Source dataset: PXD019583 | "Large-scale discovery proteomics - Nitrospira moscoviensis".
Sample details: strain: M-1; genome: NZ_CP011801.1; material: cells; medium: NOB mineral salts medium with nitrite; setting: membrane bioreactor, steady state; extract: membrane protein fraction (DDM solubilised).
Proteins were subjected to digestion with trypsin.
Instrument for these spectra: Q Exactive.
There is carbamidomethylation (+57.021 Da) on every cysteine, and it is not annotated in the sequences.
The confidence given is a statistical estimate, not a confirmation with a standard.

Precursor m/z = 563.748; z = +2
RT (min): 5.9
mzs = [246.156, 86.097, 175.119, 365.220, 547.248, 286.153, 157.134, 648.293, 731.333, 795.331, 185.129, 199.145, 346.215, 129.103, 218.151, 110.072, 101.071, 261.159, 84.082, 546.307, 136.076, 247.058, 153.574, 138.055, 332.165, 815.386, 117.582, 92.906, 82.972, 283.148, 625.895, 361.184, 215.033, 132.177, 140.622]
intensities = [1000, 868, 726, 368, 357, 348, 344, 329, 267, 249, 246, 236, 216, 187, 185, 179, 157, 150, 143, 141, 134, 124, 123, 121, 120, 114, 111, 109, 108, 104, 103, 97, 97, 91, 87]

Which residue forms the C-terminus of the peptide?
Residue: arginine (R).

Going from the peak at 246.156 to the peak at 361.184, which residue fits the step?
For a gap of 115.028, the match is aspartate (D), with residue mass 115.027.

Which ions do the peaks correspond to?
| m/z | ion |
|---|---|
| 86.097 | Imm-L/I |
| 157.134 | a2 |
| 175.119 | y1 |
| 185.129 | b2 |
| 246.156 | y2 |
| 332.165 | b3 |
| 361.184 | y3 |
| 547.248 | y5 |
| 648.293 | y6 |
| 731.333 | y7-64 |
| 795.331 | y7 |

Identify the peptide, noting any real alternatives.
LAM(+15.99)M(+15.99)TGEDAR
Chance of being right: 0.99
Other contenders: none close

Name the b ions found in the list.
b2 and b3.